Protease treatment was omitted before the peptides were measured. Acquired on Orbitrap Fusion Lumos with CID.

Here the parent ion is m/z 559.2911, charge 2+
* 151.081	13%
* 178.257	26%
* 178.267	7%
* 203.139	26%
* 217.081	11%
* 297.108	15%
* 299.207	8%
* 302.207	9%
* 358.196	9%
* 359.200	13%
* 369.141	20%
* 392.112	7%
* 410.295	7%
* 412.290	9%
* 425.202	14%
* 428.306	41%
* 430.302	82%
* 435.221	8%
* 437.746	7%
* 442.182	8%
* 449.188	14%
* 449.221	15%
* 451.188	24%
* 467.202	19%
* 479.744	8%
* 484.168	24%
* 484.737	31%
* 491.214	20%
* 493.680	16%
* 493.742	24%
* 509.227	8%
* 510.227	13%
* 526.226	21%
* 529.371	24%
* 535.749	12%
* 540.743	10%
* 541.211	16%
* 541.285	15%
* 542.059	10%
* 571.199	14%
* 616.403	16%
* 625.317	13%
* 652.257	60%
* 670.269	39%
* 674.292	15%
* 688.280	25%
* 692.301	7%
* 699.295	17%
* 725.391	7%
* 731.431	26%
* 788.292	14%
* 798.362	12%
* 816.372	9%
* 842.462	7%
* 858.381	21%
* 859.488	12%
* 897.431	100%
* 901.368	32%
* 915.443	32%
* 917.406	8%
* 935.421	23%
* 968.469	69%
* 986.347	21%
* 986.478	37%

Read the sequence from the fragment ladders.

The uncharged mass of the precursor at m/z 559.2911 (2+) is 1116.568 Da.

With water plus a proton (19.018) as the starting point, the y ladder from the C-terminus reads:
y2 203.139: +184.121 = a gap, perhaps A + L/I
y3 302.207: +99.068 = V
y4 430.302: +128.095 = K
y5 529.371: +99.069 = V
y6 616.403: +87.032 = S
y7 731.431: +115.028 = D
y8 859.488: +128.057 = Q
MH+ - last y ion: 258.09 = perhaps E + E

For the b series, read from the N-terminus and start from a proton (1.007):
b(n) 688.280: +687.273 = a gap, left open
b(n) 816.372: +128.092 = K
b(n) 915.443: +99.071 = V
b(n) 986.478: +71.035 = A
From the final b ion to the full peptide (MH+, water subtracted): 113.09 = L/I

Partial sequence: (258.09 Da)QDSVKVAL. L stands for leucine or isoleucine, which have the same mass.

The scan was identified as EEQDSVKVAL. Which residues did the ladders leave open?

258.09 = EE (calculated 258.085)
The whole peptide comes to 1116.566 Da, against 1116.568 measured.

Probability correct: 99%
Labelled peaks:
y2+: 203.139
internal KVA: 299.207
y3+: 302.207
b3-H2O+: 369.141
y4-H2O+: 412.290
y4+: 430.302
b8-H2O++: 449.221
b4-H2O+: 484.168
b9-H2O++: 484.737
b9++: 493.742
y5+: 529.371
b5-H2O+: 571.199
y6+: 616.403
b6-H2O+: 670.269
b6+: 688.280
y7+: 731.431
b7-H2O+: 798.362
b7+: 816.372
y8-NH3+: 842.462
y8+: 859.488
b8-H2O+: 897.431
b8+: 915.443
b9-H2O+: 968.469
b9+: 986.478